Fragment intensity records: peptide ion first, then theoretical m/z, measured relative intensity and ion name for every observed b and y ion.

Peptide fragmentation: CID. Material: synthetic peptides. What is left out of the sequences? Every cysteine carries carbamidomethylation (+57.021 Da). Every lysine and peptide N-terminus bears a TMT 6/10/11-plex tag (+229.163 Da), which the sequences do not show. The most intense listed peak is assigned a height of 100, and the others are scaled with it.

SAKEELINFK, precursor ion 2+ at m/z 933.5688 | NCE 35
mz 317.202 intensity 8 b1
mz 376.276 intensity 65 y1
mz 388.239 intensity 4 b2
mz 496.803 intensity 4 y6++
mz 502.295 intensity 11 b5++
mz 523.344 intensity 44 y2
mz 558.837 intensity 11 b6++
mz 615.379 intensity 5 b7++
mz 637.387 intensity 100 y3
mz 672.400 intensity 48 b8++
mz 739.953 intensity 12 y8++
mz 745.497 intensity 57 b3
mz 745.935 intensity 15 b9++
mz 750.471 intensity 47 y4
mz 775.471 intensity 44 y9++
mz 863.555 intensity 57 y5
mz 874.540 intensity 55 b4
mz 992.598 intensity 39 y6
mz 1003.582 intensity 71 b5
mz 1116.667 intensity 53 b6
mz 1121.640 intensity 31 y7
mz 1229.751 intensity 79 b7
mz 1343.793 intensity 31 b8
mz 1478.898 intensity 12 y8
mz 1490.862 intensity 51 b9
mz 1549.935 intensity 12 y9

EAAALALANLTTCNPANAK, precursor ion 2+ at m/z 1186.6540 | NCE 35
mz 359.213 intensity 7 b1
mz 376.276 intensity 12 y1
mz 430.250 intensity 16 b2
mz 447.313 intensity 11 y2
mz 501.287 intensity 32 b3
mz 561.356 intensity 13 y3
mz 572.324 intensity 54 b4
mz 632.393 intensity 3 y4
mz 685.408 intensity 71 b5
mz 729.446 intensity 59 y5
mz 756.445 intensity 100 b6
mz 843.489 intensity 34 y6
mz 844.454 intensity 8 y14++
mz 869.529 intensity 73 b7
mz 936.514 intensity 1 y16++
mz 940.567 intensity 63 b8
mz 1003.519 intensity 30 y7
mz 1054.609 intensity 40 b9
mz 1104.567 intensity 42 y8
mz 1167.693 intensity 39 b10
mz 1205.615 intensity 55 y9
mz 1268.741 intensity 19 b11
mz 1318.699 intensity 29 y10
mz 1369.789 intensity 4 b12
mz 1432.742 intensity 60 y11
mz 1503.779 intensity 62 y12
mz 1529.819 intensity 7 b13
mz 1616.863 intensity 36 y13
mz 1643.862 intensity 24 b14
mz 1687.900 intensity 30 y14
mz 1800.984 intensity 10 y15
mz 1811.952 intensity 5 b16
mz 1872.021 intensity 6 y16
mz 1925.995 intensity 5 b17
mz 1943.058 intensity 3 y17
mz 1997.032 intensity 10 b18

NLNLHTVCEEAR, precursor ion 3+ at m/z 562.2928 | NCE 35
mz 175.119 intensity 6 y1
mz 246.156 intensity 65 y2
mz 332.640 intensity 1 y5++
mz 344.213 intensity 4 b1
mz 375.199 intensity 10 y3
mz 432.698 intensity 1 y7++
mz 504.241 intensity 9 y4
mz 571.340 intensity 35 b3
mz 591.319 intensity 1 b8++
mz 655.840 intensity 12 b9++
mz 664.272 intensity 50 y5
mz 671.333 intensity 3 y11++
mz 684.424 intensity 82 b4
mz 720.361 intensity 100 b10++
mz 755.880 intensity 10 b11++
mz 763.340 intensity 50 y6
mz 821.483 intensity 7 b5
mz 864.388 intensity 71 y7
mz 922.531 intensity 1 b6
mz 1001.447 intensity 6 y8
mz 1021.599 intensity 3 b7

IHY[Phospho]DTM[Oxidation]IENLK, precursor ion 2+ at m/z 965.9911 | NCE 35
mz 343.254 intensity 26 b1
mz 376.276 intensity 80 y1
mz 470.212 intensity 2 b5++
mz 480.313 intensity 15 b2
mz 489.360 intensity 36 y2
mz 543.730 intensity 3 b6++
mz 603.403 intensity 53 y3
mz 604.823 intensity 1 y8++
mz 664.793 intensity 4 b8++
mz 721.815 intensity 5 b9++
mz 723.343 intensity 15 b3
mz 732.445 intensity 31 y4
mz 778.357 intensity 6 b10++
mz 794.868 intensity 24 y10++
mz 838.370 intensity 100 b4
mz 845.529 intensity 33 y5
mz 939.417 intensity 23 b5
mz 992.565 intensity 5 y6
mz 1086.453 intensity 11 b6
mz 1093.612 intensity 60 y7
mz 1199.537 intensity 20 b7
mz 1208.639 intensity 9 y8
mz 1328.579 intensity 32 b8
mz 1442.622 intensity 13 b9
mz 1451.669 intensity 8 y9
mz 1555.707 intensity 33 b10
mz 1588.728 intensity 24 y10

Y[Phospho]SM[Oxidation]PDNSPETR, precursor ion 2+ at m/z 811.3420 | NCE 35
mz 276.167 intensity 18 y2
mz 405.209 intensity 2 y3
mz 473.200 intensity 8 b1
mz 502.262 intensity 22 y4
mz 560.232 intensity 5 b2
mz 589.294 intensity 13 y5
mz 703.337 intensity 100 y6
mz 707.267 intensity 16 b3
mz 818.364 intensity 1 y7
mz 915.417 intensity 26 y8
mz 919.347 intensity 59 b5
mz 1033.390 intensity 9 b6
mz 1062.452 intensity 2 y9
mz 1120.422 intensity 5 b7
mz 1149.484 intensity 4 y10
mz 1217.475 intensity 1 b8
mz 1346.517 intensity 12 b9
mz 1447.565 intensity 1 b10

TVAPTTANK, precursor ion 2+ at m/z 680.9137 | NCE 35
mz 331.218 intensity 28 b1
mz 331.705 intensity 1 y4++
mz 376.276 intensity 21 y1
mz 382.229 intensity 1 y5++
mz 430.286 intensity 42 b2
mz 466.274 intensity 2 y7++
mz 490.319 intensity 21 y2
mz 501.323 intensity 76 b3
mz 515.808 intensity 5 y8++
mz 561.356 intensity 24 y3
mz 598.376 intensity 6 b4
mz 662.403 intensity 55 y4
mz 699.424 intensity 2 b5
mz 763.451 intensity 6 y5
mz 800.472 intensity 8 b6
mz 860.504 intensity 100 y6
mz 871.509 intensity 7 b7
mz 931.541 intensity 46 y7
mz 985.552 intensity 8 b8
mz 1030.609 intensity 24 y8

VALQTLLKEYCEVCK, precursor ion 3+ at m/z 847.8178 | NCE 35
mz 329.239 intensity 34 b1
mz 376.276 intensity 21 y1
mz 400.276 intensity 41 b2
mz 513.360 intensity 30 b3
mz 536.306 intensity 56 y2
mz 544.259 intensity 3 y6++
mz 635.375 intensity 44 y3
mz 641.418 intensity 31 b4
mz 663.450 intensity 88 b8++
mz 727.971 intensity 90 b9++
mz 742.466 intensity 26 b5
mz 764.417 intensity 26 y4
mz 787.410 intensity 61 y8++
mz 809.503 intensity 41 b10++
mz 855.550 intensity 25 b6
mz 889.518 intensity 35 b11++
mz 900.494 intensity 17 y10++
mz 924.448 intensity 49 y5
mz 951.017 intensity 57 y11++
mz 954.039 intensity 96 b12++
mz 968.634 intensity 36 b7
mz 1003.573 intensity 60 b13++
mz 1015.047 intensity 67 y12++
mz 1071.589 intensity 72 y13++
mz 1083.589 intensity 30 b14++
mz 1087.511 intensity 63 y6
mz 1107.107 intensity 100 y14++
mz 1216.554 intensity 50 y7
mz 1325.892 intensity 5 b8
mz 1454.935 intensity 4 b9
mz 1573.812 intensity 11 y8
mz 1617.998 intensity 2 b10
mz 1686.896 intensity 6 y9
mz 1778.029 intensity 1 b11
mz 1799.980 intensity 1 y10
mz 1901.028 intensity 1 y11
mz 1907.071 intensity 3 b12

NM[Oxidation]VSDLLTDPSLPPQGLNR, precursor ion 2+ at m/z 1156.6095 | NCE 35
mz 684.379 intensity 1 y6
mz 781.432 intensity 21 y7
mz 792.376 intensity 7 b5
mz 894.516 intensity 2 y8
mz 905.460 intensity 3 b6
mz 1018.544 intensity 4 b7
mz 1078.600 intensity 100 y10
mz 1119.592 intensity 2 b8
mz 1193.627 intensity 2 y11
mz 1234.619 intensity 45 b9
mz 1294.675 intensity 3 y12
mz 1407.759 intensity 2 y13
mz 1520.843 intensity 6 y14
mz 1531.787 intensity 5 b12
mz 1722.902 intensity 1 y16

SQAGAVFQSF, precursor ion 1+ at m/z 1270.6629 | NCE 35
mz 445.261 intensity 5 b2
mz 516.298 intensity 6 b3
mz 573.319 intensity 12 b4
mz 644.357 intensity 28 b5
mz 743.425 intensity 38 b6
mz 890.493 intensity 25 b7
mz 1018.552 intensity 38 b8
mz 1105.584 intensity 100 b9

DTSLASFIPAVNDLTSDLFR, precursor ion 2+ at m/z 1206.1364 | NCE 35
mz 345.197 intensity 2 b1
mz 435.271 intensity 11 y3
mz 446.245 intensity 3 b2
mz 533.277 intensity 10 b3
mz 637.330 intensity 2 y5
mz 646.361 intensity 16 b4
mz 717.398 intensity 23 b5
mz 738.378 intensity 3 y6
mz 804.430 intensity 17 b6
mz 851.462 intensity 32 y7
mz 951.498 intensity 36 b7
mz 966.489 intensity 3 y8
mz 1064.583 intensity 81 b8
mz 1080.532 intensity 9 y9
mz 1161.635 intensity 1 b9
mz 1179.600 intensity 5 y10
mz 1232.672 intensity 4 b10
mz 1250.638 intensity 4 y11
mz 1331.741 intensity 7 b11
mz 1347.690 intensity 100 y12
mz 1445.784 intensity 2 b12
mz 1460.774 intensity 18 y13
mz 1560.811 intensity 12 b13
mz 1607.843 intensity 10 y14
mz 1673.895 intensity 2 b14
mz 1694.875 intensity 18 y15
mz 1765.912 intensity 11 y16
mz 1774.943 intensity 2 b15
mz 1878.996 intensity 2 y17
mz 1966.028 intensity 2 y18
mz 1977.001 intensity 6 b17

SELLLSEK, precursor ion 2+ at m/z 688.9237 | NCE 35
mz 317.202 intensity 13 b1
mz 376.276 intensity 75 y1
mz 446.245 intensity 65 b2
mz 505.318 intensity 30 y2
mz 530.826 intensity 3 y7++
mz 559.329 intensity 70 b3
mz 592.350 intensity 100 y3
mz 672.413 intensity 92 b4
mz 705.434 intensity 84 y4
mz 785.497 intensity 72 b5
mz 818.518 intensity 57 y5
mz 872.529 intensity 23 b6
mz 931.603 intensity 48 y6
mz 1001.572 intensity 35 b7
mz 1060.645 intensity 17 y7